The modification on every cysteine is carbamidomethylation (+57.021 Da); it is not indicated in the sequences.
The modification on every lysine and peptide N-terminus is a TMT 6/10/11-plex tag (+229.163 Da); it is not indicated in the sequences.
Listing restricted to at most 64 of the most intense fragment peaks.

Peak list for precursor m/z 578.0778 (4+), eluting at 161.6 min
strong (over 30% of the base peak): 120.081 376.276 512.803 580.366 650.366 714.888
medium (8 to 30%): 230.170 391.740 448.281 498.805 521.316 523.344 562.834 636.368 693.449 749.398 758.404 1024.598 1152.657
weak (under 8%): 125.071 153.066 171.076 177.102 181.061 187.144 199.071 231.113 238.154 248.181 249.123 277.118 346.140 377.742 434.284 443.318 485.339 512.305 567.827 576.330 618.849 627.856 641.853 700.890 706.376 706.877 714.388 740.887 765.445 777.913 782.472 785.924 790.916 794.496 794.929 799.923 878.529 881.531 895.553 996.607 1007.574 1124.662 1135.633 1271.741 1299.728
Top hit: VRPAELEQFESTIGFK (near certain)
Modifications: only the fixed ones
Monoisotopic mass: 2308.2833 Da
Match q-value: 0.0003
Protein's organism: Homo sapiens
Order taken from the database: V1-R2, P3-E5
Assignments: immonium F (120.081), whole tag (230.170), int. FE-CO (249.123), int. FE (277.118), y1 (376.276), b5^2 (391.740), b6^2 (448.281), b2 (485.339), b7^2 (512.803), y2 (523.344), b8-H2O^2 (567.827), y3 (580.366), b9-NH3^2 (641.853), b9^2 (650.366), y4 (693.449), b10-NH3^2 (706.376), b10-NH3^2 isotope (706.877), b10^2 (714.888), b11-H2O^2 (749.398), b11^2 (758.404), b5-NH3 (765.445), b5 (782.472), y5 (794.496), b12-H2O^2 (799.923), b6-NH3 (878.529), y6 (881.531), b6 (895.553), a7 (996.607), b7-NH3 (1007.574), b7 (1024.598), a8 (1124.662), b8-NH3 (1135.633), b8 (1152.657), b9 (1299.728)

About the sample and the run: The sample derives from Homo sapiens. Conditions of this sample: material: lung tissue; clinical group: never-smoker lung adenocarcinoma without EGFR or ALK alteration; extract: tryptic peptides, high-pH reversed-phase fraction, global proteome; fraction: 22. The proteins were cleaved with trypsin. These are HCD spectra acquired on Q Exactive.